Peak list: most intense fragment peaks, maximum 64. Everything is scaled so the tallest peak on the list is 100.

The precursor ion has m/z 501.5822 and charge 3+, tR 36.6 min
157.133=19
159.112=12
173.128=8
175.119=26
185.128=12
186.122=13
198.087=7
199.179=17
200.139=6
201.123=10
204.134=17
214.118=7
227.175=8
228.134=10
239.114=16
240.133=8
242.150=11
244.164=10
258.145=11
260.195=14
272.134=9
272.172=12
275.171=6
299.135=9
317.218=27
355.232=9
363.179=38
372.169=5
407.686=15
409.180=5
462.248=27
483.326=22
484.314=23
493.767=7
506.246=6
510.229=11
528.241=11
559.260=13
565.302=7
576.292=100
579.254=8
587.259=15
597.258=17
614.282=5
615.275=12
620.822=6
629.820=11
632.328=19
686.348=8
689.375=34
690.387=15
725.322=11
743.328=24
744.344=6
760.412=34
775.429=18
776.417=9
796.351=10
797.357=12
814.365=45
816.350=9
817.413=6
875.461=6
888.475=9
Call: THSTTSQAINVGMR 99%
Mods: none; Formula: C60H103N21O22S; Monoisotopic mass: 1501.7307 Da; Precursor error: -4.0 ppm; Matched intensity: 57%; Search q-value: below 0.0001; Observed mass: 1501.725 Da; Stretches of unproven order: T1-H2, S3-T5, G12-M13
What each peak is:
- 175.119: y1
- 363.179: y3
- 462.248: y4
- 576.292: y5
- 689.375: y6
- 760.412: y7
- 888.475: y8
- 239.114: b2
- 528.241: b5
- 615.275: b6
- 743.328: b7
- 372.169: b7++
- 814.365: b8
- 407.686: b8++
- 559.260: y5-NH3
- 409.180: b4-H2O
- 510.229: b5-H2O
- 597.258: b6-H2O
- 299.135: b6-H2O++
- 725.322: b7-H2O
- 796.351: b8-H2O
- 157.133: internal AI-CO
- 185.128: internal AI
- 186.122: internal NV-CO
- 200.139: internal IN-CO
- 214.118: internal NV
- 228.134: internal IN

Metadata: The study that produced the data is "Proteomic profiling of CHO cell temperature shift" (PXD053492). The analysed material came from Cricetulus griseus. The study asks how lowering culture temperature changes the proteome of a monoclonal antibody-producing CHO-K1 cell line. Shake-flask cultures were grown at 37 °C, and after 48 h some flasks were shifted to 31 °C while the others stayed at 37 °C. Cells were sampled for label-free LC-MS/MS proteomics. Protease for the digest: trypsin. The spectra come from Orbitrap Eclipse, and fragmentation was by HCD.